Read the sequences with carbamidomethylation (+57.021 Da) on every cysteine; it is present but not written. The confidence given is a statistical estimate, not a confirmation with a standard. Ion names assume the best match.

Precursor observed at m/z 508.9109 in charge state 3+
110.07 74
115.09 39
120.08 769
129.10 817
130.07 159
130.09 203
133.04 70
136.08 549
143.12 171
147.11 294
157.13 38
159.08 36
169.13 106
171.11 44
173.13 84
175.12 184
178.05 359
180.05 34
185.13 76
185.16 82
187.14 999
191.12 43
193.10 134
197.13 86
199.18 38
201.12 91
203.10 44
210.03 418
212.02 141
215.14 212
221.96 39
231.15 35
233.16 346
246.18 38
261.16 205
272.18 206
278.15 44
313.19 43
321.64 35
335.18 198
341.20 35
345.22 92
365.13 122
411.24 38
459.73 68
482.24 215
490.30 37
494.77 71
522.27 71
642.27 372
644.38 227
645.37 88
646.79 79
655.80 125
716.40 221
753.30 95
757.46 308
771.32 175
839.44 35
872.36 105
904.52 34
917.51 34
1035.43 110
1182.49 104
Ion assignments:
147.11	y1 +K
278.15	y2 +M
335.18	y3 +G
482.24	y4 +F
642.27	y5 +C
321.64	y5(2+)
771.32	y6 +E
872.36	y7 +T
1035.43	y8 +Y
1182.49	y9 +F
655.80	y10(2+) +K
215.14	b2 +TI
490.30	b4 +KF
129.10	y1-H2O
130.09	y1-NH3
753.30	y6-H2O
646.79	y10-H2O(2+)
197.13	b2-H2O
187.14	a2
365.13	internal-CFG
120.08	immonium F
133.04	immonium C(cam)
136.08	immonium Y
Peptide call: TIKFYTECFGMK
P(correct): 99%
Modified residues: only the fixed ones | Error: -2.9 ppm | Cleavages seen: 10 of 11 | Residues the ladder does not order: T1-I2

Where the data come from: Proteins were digested with trypsin. Tandem mass spectra were obtained on Q Exactive HF.